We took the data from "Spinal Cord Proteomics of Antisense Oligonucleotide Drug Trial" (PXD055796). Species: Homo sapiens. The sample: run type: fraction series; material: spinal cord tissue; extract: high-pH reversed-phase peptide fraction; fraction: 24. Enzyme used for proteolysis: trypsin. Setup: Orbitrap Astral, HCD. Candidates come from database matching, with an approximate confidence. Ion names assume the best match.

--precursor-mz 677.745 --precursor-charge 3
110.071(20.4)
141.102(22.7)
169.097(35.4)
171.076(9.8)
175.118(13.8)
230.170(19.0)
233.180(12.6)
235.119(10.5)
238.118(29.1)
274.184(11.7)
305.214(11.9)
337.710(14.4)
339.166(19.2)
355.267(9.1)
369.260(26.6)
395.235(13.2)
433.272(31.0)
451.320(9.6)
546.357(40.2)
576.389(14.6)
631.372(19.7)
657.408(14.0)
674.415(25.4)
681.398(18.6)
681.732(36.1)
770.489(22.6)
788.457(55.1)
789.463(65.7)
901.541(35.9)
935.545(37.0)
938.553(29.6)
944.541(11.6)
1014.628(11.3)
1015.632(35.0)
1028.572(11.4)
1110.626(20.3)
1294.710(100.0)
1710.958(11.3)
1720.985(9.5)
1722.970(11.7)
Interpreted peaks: y12+ (1294.710) | b1++ (369.260) | y7+ (770.489) | y10+ (1110.626) | b6++ (631.372) | y6+ (657.408) | y1+ (175.118) | whole tag (305.214)
Top hit: [TMTpro]-K[TMTpro]PSPQDIAQAVLR
Chance of being right: 0.90
Other possibilities: n/a
Calculated monoisotopic mass: 2030.2134 Da | Bond coverage: 5 of 12 | Protein: E3 ubiquitin-protein ligase RNF213 (RNF213, Q63HN8) | Position in protein: 2973-2985 | Order not fixed by the main ion series: P2-S3, P4-D6, A8-L12